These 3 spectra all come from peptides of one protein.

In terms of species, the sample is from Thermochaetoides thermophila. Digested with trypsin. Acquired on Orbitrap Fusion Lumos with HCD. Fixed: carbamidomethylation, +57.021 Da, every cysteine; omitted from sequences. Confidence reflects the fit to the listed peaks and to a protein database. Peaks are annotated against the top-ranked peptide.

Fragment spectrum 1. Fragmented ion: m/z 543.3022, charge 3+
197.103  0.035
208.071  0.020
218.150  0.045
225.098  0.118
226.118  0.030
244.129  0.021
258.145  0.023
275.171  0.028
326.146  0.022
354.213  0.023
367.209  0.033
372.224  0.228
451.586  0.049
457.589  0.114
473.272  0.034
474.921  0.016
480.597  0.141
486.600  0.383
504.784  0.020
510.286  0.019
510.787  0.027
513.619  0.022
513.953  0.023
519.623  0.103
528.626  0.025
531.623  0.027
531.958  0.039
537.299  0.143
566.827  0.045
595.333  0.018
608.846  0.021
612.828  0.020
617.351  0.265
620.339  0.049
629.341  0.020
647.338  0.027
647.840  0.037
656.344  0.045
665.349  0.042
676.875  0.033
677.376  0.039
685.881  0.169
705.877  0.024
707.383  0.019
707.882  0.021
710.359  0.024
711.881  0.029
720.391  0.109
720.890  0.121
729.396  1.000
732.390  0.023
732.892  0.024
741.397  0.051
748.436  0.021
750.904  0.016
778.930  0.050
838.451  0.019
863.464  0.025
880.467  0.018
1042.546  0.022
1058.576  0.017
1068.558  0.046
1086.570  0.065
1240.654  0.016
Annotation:
218.150: y2 +AK
275.171: y3 +G
372.224: y4 +P
473.272: y5 +T
620.339: y6 +F
748.436: y7 +K
863.464: y8 +D
510.286: y9++ +R
566.827: y10++ +I
617.351: y11++ +T
685.881: y12++ +H
457.589: y12+++
729.396: y13++ +S
486.600: y13+++
778.930: y14++ +V
519.623: y14+++
258.145: b3 +AVS
880.467: b8
504.784: b9++ +K
705.877: b13++
741.397: b14++ +A
354.213: y4-H2O
676.875: y12-H2O++
720.391: y13-H2O++
720.890: y13-NH3++
732.390: b14-H2O++
537.299: parent-H2O+++
197.103: SH-CO internal
225.098: SH internal
226.118: PGA internal
244.129: DK internal
326.146: SHT internal
677.376: y12-H2O++ isotope
732.892: b14-H2O++ isotope
First choice: AVSHTIRDKFTPGAK (secure)

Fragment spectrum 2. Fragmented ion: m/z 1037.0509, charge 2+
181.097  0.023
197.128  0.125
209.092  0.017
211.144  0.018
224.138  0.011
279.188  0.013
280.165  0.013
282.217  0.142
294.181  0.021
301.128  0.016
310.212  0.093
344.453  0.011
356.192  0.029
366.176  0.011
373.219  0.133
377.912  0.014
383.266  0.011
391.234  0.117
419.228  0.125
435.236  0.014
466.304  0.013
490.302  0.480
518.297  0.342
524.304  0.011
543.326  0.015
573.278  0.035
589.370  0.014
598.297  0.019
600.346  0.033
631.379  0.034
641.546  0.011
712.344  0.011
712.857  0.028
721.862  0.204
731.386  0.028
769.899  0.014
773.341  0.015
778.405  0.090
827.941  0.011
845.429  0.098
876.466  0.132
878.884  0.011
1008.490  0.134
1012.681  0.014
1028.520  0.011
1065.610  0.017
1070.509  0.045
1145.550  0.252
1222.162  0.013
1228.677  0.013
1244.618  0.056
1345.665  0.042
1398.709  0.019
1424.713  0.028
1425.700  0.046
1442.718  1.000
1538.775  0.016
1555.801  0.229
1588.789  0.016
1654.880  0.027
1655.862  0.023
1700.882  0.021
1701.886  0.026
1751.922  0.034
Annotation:
373.219: y3 +PTR
543.326: y5 +GI
600.346: y6 +G
731.386: y7 +M
845.429: y8 +N
1008.490: y9 +Y
1145.550: y10 +H
573.278: y10++
1244.618: y11 +V
1345.665: y12 +T
1442.718: y13 +P
721.862: y13++
1555.801: y14 +L
778.405: y14++
1654.880: y15 +V
827.941: y15++
1751.922: y16 +P
876.466: y16++
209.092: b2 +[-17.0265]-QP
419.228: b4 +IP
518.297: b5 +V
631.379: b6 +L
1065.610: b10
1228.677: b11 +Y
1700.882: b16
356.192: y3-NH3
1424.713: y13-H2O
1425.700: y13-NH3
712.857: y13-H2O++
1538.775: y14-NH3
769.899: y14-NH3++
524.304: b10-H2O++
181.097: a2
294.181: a3
391.234: a4
490.302: a5
197.128: PV internal
211.144: PI internal
301.128: HY internal
310.212: IPV internal
435.236: PTVH internal
598.297: PTVHY internal
712.344: PTVHYN internal
1701.886: b16 isotope
First choice: [-17.0265]-QPIPVLPTVHYNMGGIPTR (secure)

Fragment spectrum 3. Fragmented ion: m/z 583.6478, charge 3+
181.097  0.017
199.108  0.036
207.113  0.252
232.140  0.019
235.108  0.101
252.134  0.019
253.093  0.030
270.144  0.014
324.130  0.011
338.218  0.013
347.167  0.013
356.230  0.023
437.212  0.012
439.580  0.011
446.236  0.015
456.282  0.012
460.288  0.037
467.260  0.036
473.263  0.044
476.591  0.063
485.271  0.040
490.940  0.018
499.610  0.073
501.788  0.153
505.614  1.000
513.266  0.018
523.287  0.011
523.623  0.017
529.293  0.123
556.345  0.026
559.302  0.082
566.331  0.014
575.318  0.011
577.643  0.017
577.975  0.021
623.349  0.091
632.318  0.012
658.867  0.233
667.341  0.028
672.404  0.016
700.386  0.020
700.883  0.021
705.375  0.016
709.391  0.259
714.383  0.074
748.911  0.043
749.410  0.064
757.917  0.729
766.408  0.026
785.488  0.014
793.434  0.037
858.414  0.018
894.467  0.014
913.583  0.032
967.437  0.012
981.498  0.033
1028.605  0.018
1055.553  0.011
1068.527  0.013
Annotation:
460.288: y4
575.318: y5 +D
501.788: y9++
559.302: y10++ +D
623.349: y11++ +K
658.867: y12++ +A
709.391: y13++ +T
473.263: y13+++
757.917: y14++ +P
505.614: y14+++
793.434: y15++ +A
529.293: y15+++
235.108: b2 +YA
714.383: y6-NH3
700.386: y13-H2O++
700.883: y13-NH3++
748.911: y14-H2O++
749.410: y14-NH3++
207.113: a2
577.643: parent-H2O+++
577.975: parent-NH3+++
181.097: PT-H2O internal
199.108: PT internal
252.134: APT-H2O internal
270.144: APT internal
513.266: PTAKD internal
First choice: YAPTAKDLASRDVVSR (secure)
Apparently also in the isolation window: VSSGAVTYVER (2+, m/z 584.30): y5 667.341, y6 766.408, y8 894.467, y9 981.498, y10 1068.527

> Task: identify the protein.
Succinate dehydrogenase [ubiquinone] flavoprotein subunit, mitochondrial (CTHT_0057970, G0SCP6, Chaetomium thermophilum).

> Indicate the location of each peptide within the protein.
YAPTAKDLASRDVVSR (331-346), QPIPVLPTVHYNMGGIPTR (399-417), AVSHTIRDKFTPGAK (468-482).

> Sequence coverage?
Out of 649 residues, 50; that is 8%.